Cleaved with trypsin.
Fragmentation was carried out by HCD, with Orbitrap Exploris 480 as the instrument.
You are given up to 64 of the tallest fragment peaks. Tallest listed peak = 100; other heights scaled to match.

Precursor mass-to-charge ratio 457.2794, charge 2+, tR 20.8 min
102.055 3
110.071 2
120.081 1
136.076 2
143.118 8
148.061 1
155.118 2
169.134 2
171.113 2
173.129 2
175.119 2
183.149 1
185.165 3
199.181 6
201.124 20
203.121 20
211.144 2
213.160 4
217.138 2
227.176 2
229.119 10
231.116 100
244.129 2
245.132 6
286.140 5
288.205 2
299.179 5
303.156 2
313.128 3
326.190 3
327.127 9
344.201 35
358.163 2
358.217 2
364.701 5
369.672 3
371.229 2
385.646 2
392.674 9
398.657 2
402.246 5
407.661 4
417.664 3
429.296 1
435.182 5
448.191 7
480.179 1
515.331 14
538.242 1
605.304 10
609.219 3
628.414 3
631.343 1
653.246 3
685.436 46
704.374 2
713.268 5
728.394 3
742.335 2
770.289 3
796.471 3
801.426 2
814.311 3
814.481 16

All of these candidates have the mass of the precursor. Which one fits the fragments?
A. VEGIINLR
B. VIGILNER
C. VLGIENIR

Best fit: A
b and y ions matched in the spectrum: 9 for A, 3 for B and 5 for C.

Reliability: high, 99%
Assigned peaks: 175.119 = y1, 288.205 = y2, 402.246 = y3, 515.331 = y4, 628.414 = y5, 685.436 = y6, 814.481 = y7, 229.119 = b2, 286.140 = b3, 796.471 = y7-H2O, 201.124 = a2, 102.055 = imm E